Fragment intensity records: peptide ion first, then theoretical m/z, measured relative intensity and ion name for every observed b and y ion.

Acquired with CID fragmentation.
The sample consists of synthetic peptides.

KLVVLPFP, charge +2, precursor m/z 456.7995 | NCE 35
242.186, 1 = b2
263.139, 25 = y2
277.207, 1 = b5^2
325.734, 6 = b6^2
341.255, 4 = b3
360.192, 20 = y3
399.268, 5 = b7^2
440.323, 27 = b4
473.276, 24 = y4
553.407, 26 = b5
572.344, 3 = y5
650.460, 28 = b6
671.413, 1 = y6
784.497, 1 = y7
797.528, 100 = b7

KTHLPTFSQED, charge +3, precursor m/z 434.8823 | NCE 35
134.045, 7 = y1
184.108, 1 = b3^2
230.150, 1 = b2
263.087, 3 = y2
289.176, 3 = b5^2
339.700, 3 = b6^2
367.209, 2 = b3
391.146, 4 = y3
413.235, 8 = b7^2
456.751, 3 = b8^2
478.178, 1 = y4
480.293, 1 = b4
520.780, 24 = b9^2
537.249, 6 = y9^2
585.301, 100 = b10^2
587.772, 6 = y10^2
625.246, 1 = y5
678.393, 1 = b6
726.294, 1 = y6
823.347, 1 = y7
825.462, 1 = b7
912.494, 1 = b8

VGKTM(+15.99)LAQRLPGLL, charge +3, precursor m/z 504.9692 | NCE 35
143.100, 1 = b3^2
157.097, 1 = b2
245.186, 1 = y2
267.141, 1 = b5^2
285.192, 1 = b3
302.207, 1 = y3
323.683, 1 = b6^2
359.202, 4 = b7^2
386.240, 1 = b4
399.260, 7 = y4
434.274, 1 = y8^2
490.816, 1 = y9^2
512.344, 1 = y5
533.275, 1 = b5
557.824, 12 = b10^2
564.334, 1 = y10^2
606.350, 1 = b11^2
614.858, 1 = y11^2
634.861, 11 = b12^2
646.359, 1 = b6
668.445, 1 = y6
678.905, 1 = y12^2
691.403, 100 = b13^2
707.416, 3 = y13^2
717.396, 1 = b7
796.504, 7 = y7
845.455, 1 = b8
867.541, 1 = y8
980.625, 1 = y9
1001.556, 1 = b9
1114.640, 1 = b10

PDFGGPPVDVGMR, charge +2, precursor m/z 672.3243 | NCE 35
213.087, 12 = b2
306.159, 1 = y2
360.155, 10 = b3
363.181, 17 = y3
387.202, 4 = y7^2
417.177, 4 = b4
435.729, 18 = y8^2
462.249, 51 = y4
464.239, 4 = y9^2
474.198, 18 = b5
566.284, 19 = y11^2
571.251, 7 = b6
577.276, 20 = y5
623.798, 4 = y12^2
676.345, 1 = y6
767.372, 10 = b8
773.397, 19 = y7
870.450, 100 = y8
882.399, 42 = b9
927.472, 38 = y9
981.468, 12 = b10
984.493, 42 = y10
1038.489, 2 = b11
1131.562, 34 = y11
1169.530, 4 = b12
1246.589, 6 = y12

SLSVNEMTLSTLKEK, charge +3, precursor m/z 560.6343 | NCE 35
201.123, 6 = b2
259.171, 1 = y4^2
276.155, 1 = y2
288.155, 1 = b3
353.211, 1 = y6^2
387.224, 1 = b4
404.250, 1 = y3
409.753, 1 = y7^2
460.277, 1 = y8^2
501.267, 1 = b5
517.334, 1 = y4
525.797, 1 = y9^2
590.318, 1 = y10^2
618.382, 1 = y5
630.309, 1 = b6
647.340, 5 = y11^2
696.874, 5 = y12^2
702.874, 1 = b13^2
705.414, 1 = y6
740.390, 100 = y13^2
767.395, 1 = b14^2
796.932, 1 = y14^2
818.498, 1 = y7
862.398, 1 = b8
919.546, 1 = y8
975.482, 1 = b9
1050.586, 1 = y9
1293.672, 1 = y11

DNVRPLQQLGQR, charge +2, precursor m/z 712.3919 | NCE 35
230.077, 2 = b2
303.178, 1 = y2
329.146, 1 = b3
348.195, 1 = b6^2
360.199, 1 = y3
365.204, 1 = y6^2
412.225, 1 = b7^2
470.272, 1 = y8^2
473.283, 2 = y4
476.254, 1 = b8^2
485.247, 6 = b4
532.796, 1 = b9^2
548.323, 1 = y9^2
561.307, 1 = b10^2
582.299, 1 = b5
597.857, 2 = y10^2
601.342, 2 = y5
625.336, 1 = b11^2
654.878, 100 = y11^2
695.383, 4 = b6
729.400, 2 = y6
823.442, 3 = b7
842.484, 1 = y7
939.537, 31 = y8
951.501, 3 = b8
1064.585, 4 = b9
1095.638, 1 = y9
1121.606, 2 = b10
1194.707, 1 = y10
1249.665, 4 = b11
1308.750, 1 = y11

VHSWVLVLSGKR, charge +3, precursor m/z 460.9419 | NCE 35
152.111, 1 = y2^2
175.119, 6 = y1
224.137, 2 = y4^2
237.135, 14 = b2
280.679, 6 = y5^2
303.214, 4 = y2
305.161, 2 = b5^2
324.167, 2 = b3
330.214, 8 = y6^2
360.235, 10 = y3
361.703, 4 = b6^2
386.756, 7 = y7^2
411.237, 8 = b7^2
436.290, 4 = y8^2
447.267, 33 = y4
467.779, 2 = b8^2
510.246, 3 = b4
511.295, 6 = b9^2
529.329, 9 = y9^2
539.806, 2 = b10^2
560.352, 33 = y5
572.846, 100 = y10^2
603.853, 3 = b11^2
609.314, 51 = b5
641.375, 10 = y11^2
659.420, 8 = y6
722.398, 9 = b6
772.504, 3 = y7
821.467, 7 = b7
871.572, 1 = y8
934.551, 1 = b8
1021.583, 1 = b9
1078.604, 1 = b10

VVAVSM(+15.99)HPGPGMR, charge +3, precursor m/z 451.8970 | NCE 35
153.583, 1 = y2^2
175.119, 1 = y1
199.144, 9 = b2
230.620, 1 = y4^2
259.131, 1 = y5^2
270.181, 2 = b3
306.159, 1 = y2
307.658, 1 = y6^2
369.250, 1 = b4
370.692, 1 = b7^2
376.187, 1 = y7^2
419.218, 1 = b8^2
447.729, 1 = b9^2
460.234, 1 = y4
493.221, 9 = y9^2
496.255, 1 = b10^2
517.255, 1 = y5
542.755, 9 = y10^2
578.273, 100 = y11^2
590.286, 1 = b12^2
603.317, 1 = b6
614.308, 1 = y6
627.808, 2 = y12^2
740.376, 1 = b7
751.367, 1 = y7
894.450, 1 = b9

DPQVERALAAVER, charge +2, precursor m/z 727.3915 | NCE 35
213.087, 1 = b2
304.162, 1 = y2
329.698, 1 = y6^2
341.146, 1 = b3
363.182, 1 = b6^2
365.216, 1 = y7^2
398.701, 1 = b7^2
403.230, 1 = y3
440.214, 1 = b4
443.267, 1 = y8^2
455.243, 1 = b8^2
474.267, 1 = y4
507.788, 1 = y9^2
526.280, 1 = b10^2
545.304, 1 = y5
557.322, 1 = y10^2
569.257, 1 = b5
621.352, 1 = y11^2
640.336, 1 = b12^2
658.388, 1 = y6
669.878, 100 = y12^2
729.425, 1 = y7
796.395, 1 = b7
885.526, 1 = y8
909.479, 1 = b8
980.516, 1 = b9
1014.569, 1 = y9
1051.553, 1 = b10
1113.637, 1 = y10
1150.621, 1 = b11
1241.696, 1 = y11
1279.664, 1 = b12

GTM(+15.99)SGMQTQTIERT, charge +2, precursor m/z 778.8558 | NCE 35
276.167, 19 = y2
306.112, 3 = b3
393.144, 4 = b4
405.209, 62 = y3
450.165, 5 = b5
518.293, 41 = y4
554.277, 1 = y9^2
581.206, 8 = b6
619.341, 83 = y5
626.304, 2 = y11^2
699.821, 51 = y12^2
709.264, 15 = b7
719.327, 100 = b13^2
747.400, 91 = y6
750.345, 6 = y13^2
810.312, 9 = b8
848.447, 74 = y7
938.371, 23 = b9
976.506, 58 = y8
1039.418, 13 = b10
1107.546, 23 = y9
1152.502, 26 = b11
1164.568, 32 = y10
1251.600, 30 = y11
1281.545, 16 = b12
1398.635, 1 = y12
1437.646, 1 = b13